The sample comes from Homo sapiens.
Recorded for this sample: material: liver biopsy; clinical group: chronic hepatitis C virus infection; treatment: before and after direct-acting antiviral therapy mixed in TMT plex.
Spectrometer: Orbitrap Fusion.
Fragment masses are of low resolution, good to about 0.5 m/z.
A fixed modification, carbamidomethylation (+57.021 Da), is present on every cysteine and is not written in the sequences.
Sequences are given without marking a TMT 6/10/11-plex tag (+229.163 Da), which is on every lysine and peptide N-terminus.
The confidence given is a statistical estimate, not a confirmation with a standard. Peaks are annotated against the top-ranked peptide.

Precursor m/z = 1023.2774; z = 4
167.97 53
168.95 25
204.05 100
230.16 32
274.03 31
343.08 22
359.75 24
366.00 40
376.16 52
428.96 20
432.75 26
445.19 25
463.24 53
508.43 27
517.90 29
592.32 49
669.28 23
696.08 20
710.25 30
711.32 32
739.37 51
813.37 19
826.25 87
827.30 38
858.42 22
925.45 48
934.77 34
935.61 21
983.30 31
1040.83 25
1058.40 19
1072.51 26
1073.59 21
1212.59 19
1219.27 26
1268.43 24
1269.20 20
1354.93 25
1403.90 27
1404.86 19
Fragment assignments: no ion series assigned
Top candidate: not identified
Measured neutral mass: 4089.080 Da